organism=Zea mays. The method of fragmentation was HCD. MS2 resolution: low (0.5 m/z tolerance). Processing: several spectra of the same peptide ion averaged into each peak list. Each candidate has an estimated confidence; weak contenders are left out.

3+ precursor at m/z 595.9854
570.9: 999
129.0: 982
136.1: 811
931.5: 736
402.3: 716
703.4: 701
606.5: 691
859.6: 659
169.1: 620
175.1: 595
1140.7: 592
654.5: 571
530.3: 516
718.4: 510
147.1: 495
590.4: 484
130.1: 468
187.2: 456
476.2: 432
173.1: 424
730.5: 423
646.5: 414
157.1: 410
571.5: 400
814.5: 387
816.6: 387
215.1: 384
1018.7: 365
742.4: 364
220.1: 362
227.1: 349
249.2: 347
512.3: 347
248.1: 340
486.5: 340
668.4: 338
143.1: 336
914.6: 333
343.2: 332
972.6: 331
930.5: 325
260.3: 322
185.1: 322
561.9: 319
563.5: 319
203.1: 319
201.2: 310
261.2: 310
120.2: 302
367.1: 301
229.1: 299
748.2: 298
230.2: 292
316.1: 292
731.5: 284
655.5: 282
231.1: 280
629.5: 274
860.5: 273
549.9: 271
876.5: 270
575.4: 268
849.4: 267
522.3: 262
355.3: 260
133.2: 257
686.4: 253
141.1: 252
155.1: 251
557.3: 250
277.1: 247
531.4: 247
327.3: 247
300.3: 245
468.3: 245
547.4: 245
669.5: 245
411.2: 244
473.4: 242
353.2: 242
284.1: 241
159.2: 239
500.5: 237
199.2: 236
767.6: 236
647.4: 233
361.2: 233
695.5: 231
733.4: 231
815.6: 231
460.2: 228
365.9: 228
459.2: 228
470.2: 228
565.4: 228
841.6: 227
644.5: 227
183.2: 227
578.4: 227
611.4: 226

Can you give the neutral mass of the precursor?
The neutral mass is 1784.934 Da, from (m/z − 1.00728) × 3.

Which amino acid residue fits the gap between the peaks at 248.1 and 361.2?
Gap 113.1: leucine or isoleucine (L/I), residue mass 113.1.

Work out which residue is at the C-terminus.
Lysine, i.e. K.

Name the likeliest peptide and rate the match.
C(cam)SLDVAPAIETVKPTGK, probability 0.99

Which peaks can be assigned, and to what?
147.1 is y1, 402.3 is y4, 530.3 is y5, 629.5 is y6, 730.5 is y7, 365.9 is y7++, 859.6 is y8, 972.6 is y9, 522.3 is y10++, 1140.7 is y11, 570.9 is y11++, 606.5 is y12++, 248.1 is b2, 361.2 is b3, 476.2 is b4, 575.4 is b5, 814.5 is b8, 611.4 is y6-H2O, 557.3 is b5-H2O, 133.2 is a1, 220.1 is a2, 815.6 is b8 isotope, 860.5 is y8 isotope

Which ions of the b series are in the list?
b2, b3, b4, b5 and b8.

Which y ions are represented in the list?
y1, y4, y5, y6, y7, y8, y9, y10, y11 and y12.

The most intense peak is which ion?
m/z 570.9 is identified as y11++, representing the last 11 residues (PAIETVKPTGK), charge 2+.